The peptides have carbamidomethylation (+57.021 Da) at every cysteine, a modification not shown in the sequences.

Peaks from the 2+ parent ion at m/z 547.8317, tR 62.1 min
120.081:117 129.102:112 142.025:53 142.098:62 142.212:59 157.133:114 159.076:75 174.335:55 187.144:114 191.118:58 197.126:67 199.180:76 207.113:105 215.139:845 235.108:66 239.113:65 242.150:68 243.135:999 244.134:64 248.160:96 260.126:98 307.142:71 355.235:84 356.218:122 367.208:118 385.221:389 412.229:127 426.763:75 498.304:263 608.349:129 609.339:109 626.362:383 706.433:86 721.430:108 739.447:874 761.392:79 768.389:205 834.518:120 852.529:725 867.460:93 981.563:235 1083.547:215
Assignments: 129.102 y1-H2O | 215.139 a2 | 239.113 int HT | 242.150 int LQ | 243.135 b2 | 248.160 y2 | 355.235 int ILQ | 356.218 b3 | 367.208 y3-H2O | 385.221 y3 | 426.763 y7^2 | 498.304 y4 | 608.349 y5-H2O | 609.339 y5-NH3 | 626.362 y5 | 721.430 y6-H2O | 739.447 y6 | 834.518 y7-H2O | 852.529 y7 | 981.563 y8
Top candidate: LEILQIHTK, 99%
Molecular formula: C50H87N13O14 | Theoretical neutral mass: 1093.6495 Da | Backbone bonds with an ion: 7 of 8 | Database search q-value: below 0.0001 | Organism: Homo sapiens | Neutral mass: 1093.649 Da

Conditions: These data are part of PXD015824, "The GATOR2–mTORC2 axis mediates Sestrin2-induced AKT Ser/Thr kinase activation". Sample species: Homo sapiens. Sample details: strain: HepG2; material: cell lysate; extract: anti-Flag pull-down; time: 24 h after adenovirus. For digestion, trypsin was used. The mass spectrometer used was Orbitrap Fusion, with HCD as the fragmentation method.